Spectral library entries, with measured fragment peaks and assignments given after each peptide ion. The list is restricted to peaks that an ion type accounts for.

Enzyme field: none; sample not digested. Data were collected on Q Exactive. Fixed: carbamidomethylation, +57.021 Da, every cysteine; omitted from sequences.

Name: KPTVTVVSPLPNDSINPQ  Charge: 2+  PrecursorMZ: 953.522
'147.077','168' y1
'199.108','12' internal PT
'201.123','15' internal TV
'212.103','51' internal PN
'226.155','39' b2
'227.103','63' y2-NH3
'244.129','999' y2
'280.166','32' internal PTV-H2O
'298.176','27' internal PTV
'327.130','99' internal PND
'340.162','32' y3-H2O
'358.172','134' y3
'399.225','30' internal PTVT
'408.263','13' b4-H2O
'414.161','50' internal PNDS
'426.272','13' b4
'498.293','37' internal PTVTV
'527.246','27' internal PNDSI
'597.361','30' internal PTVTVV
'598.395','15' a6
'608.377','26' b6-H2O
'626.388','82' b6
'641.289','114' internal PNDSIN
'697.462','15' a7
'707.445','40' b7-H2O
'718.392','12' b14 2+
'725.456','181' b7
'794.470','46' b8-H2O
'812.488','115' b8
'884.410','60' y8
'891.528','12' b9-H2O
'994.635','15' a10
'1004.612','28' b10-H2O
'1022.626','262' b10
'1181.578','24' y11
'1233.715','25' b12
'1348.748','29' b13
'1435.786','27' b14
'1530.851','14' b15-H2O
'1548.869','68' b15
'1644.891','24' b16-H2O
'1662.906','160' b16
Est. probability: 99%

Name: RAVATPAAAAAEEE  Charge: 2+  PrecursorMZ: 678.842
'143.082','86' internal AA
'148.061','235' y1
'155.082','34' internal AT-H2O
'171.113','47' internal AV
'173.092','87' internal AT
'201.087','309' internal AE
'240.135','53' internal PAA
'259.093','911' y2-H2O
'272.124','60' internal AAE
'277.103','97' y2
'330.130','58' internal AEE
'334.197','70' b7 2+
'369.717','725' b8 2+
'388.136','55' y3-H2O
'396.229','52' b9-H2O 2+
'398.250','71' b4
'405.235','999' b9 2+
'440.754','496' b10 2+
'481.289','62' b5-H2O
'499.298','319' b5
'667.390','370' b7
'710.429','101' a8
'738.425','704' b8
'781.467','206' a9
'809.463','773' b9
'852.505','348' a10
'880.501','757' b10
'923.542','395' a11
'951.538','506' b11
'1052.584','197' a12
'1080.579','408' b12
Est. probability: 99%

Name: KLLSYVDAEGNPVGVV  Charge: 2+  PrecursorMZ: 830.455
'157.098','65' internal VG
'169.134','357' internal PV-CO
'197.129','224' internal PV
'201.088','34' internal AE
'212.104','37' internal NP
'217.154','46' y2
'251.103','66' internal SY
'254.150','312' internal PVG
'316.114','39' internal DAE
'353.219','107' internal PVGV
'355.270','54' b3
'470.298','161' y5
'595.805','56' b11 2+
'605.366','64' b5
'644.335','41' b12 2+
'704.435','187' b6
'819.461','63' b7
'890.499','56' b8
'1019.539','169' b9
'1076.561','66' b10
'1173.583','146' b11-NH3
'1190.605','999' b11
'1443.748','56' b14
Est. probability: 99%

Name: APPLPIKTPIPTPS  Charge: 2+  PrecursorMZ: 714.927
'141.102','411' a2
'169.097','444' b2
'181.097','45' internal TP-H2O
'183.149','180' internal PL-CO
'185.093','34' y2-H2O
'195.113','37' internal PP
'199.108','42' internal TP
'203.103','999' y2
'211.144','40' internal PL
'266.150','340' b3
'308.197','122' internal PPL
'339.238','46' internal PIK
'351.239','129' a4
'379.235','241' b4
'383.192','42' y4-H2O
'401.204','216' y4
'611.339','62' y6
'646.430','41' internal PPLPIK
'650.425','262' internal PLPIKT
'679.404','116' y13 2+
'818.515','50' b8
'1028.647','191' b10
'1032.605','49' y10-H2O
'1050.623','467' y10
'1208.747','61' b12-H2O
'1226.746','142' b12
'1260.761','284' y12
Est. probability: 99%

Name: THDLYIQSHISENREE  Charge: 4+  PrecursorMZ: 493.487
'197.103','46' internal SH-CO
'223.155','77' internal HI-CO
'225.098','216' internal SH
'239.114','304' b2
'242.150','28' internal IQ
'251.150','73' internal HI
'253.093','101' internal HD
'274.130','28' y4 2+
'335.147','91' internal QSH-H2O
'336.130','362' b3-H2O
'338.182','75' internal SHI
'353.157','78' internal QSH
'354.141','561' b3
'366.177','43' internal HDL
'433.205','46' y3
'439.230','110' a4
'449.214','94' b4-H2O
'466.241','44' internal IQSH
'467.225','581' b4
'487.227','28' internal SENR
'507.237','197' y8 2+
'529.239','29' y4-H2O
'541.747','50' y9-H2O 2+
'547.248','229' y4
'550.752','123' y9 2+
'602.294','167' a5
'605.776','299' y10-H2O 2+
'612.278','96' b5-H2O
'614.782','117' y10 2+
'630.289','552' b5
'658.279','29' y5-H2O
'662.319','27' y11-H2O 2+
'671.324','120' y11 2+
'676.290','114' y5
'743.372','38' b6
'745.313','63' y6-H2O
'763.322','999' y6
'858.395','42' y7-H2O
'876.406','545' y7
'1013.466','138' y8
'1100.499','95' y9
Est. probability: 99%

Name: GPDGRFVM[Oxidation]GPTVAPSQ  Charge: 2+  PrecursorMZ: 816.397
'141.103','23' internal AP-CO
'147.077','310' y1
'157.098','81' internal PS-CO
'169.097','24' internal AP
'185.093','152' internal PS
'216.098','22' y2-H2O
'217.082','66' y2-NH3
'234.108','361' y2
'238.119','31' internal GPT-H2O
'256.129','35' internal GPT
'313.151','117' y3-H2O
'331.161','999' y3
'402.198','342' y4
'483.231','25' b5
'557.262','77' b11-H2O 2+
'566.267','29' b11 2+
'602.305','64' a6
'630.300','23' b6
'651.316','24' b13 2+
'701.372','64' a7
'729.368','112' b7
'876.406','96' b8
'933.421','32' b9
'1131.533','30' b11
'1166.599','72' b12-CH4SO
'1230.593','202' b12
'1237.635','291' b13-CH4SO
'1273.637','233' a13
'1301.634','495' b13
Est. probability: 99%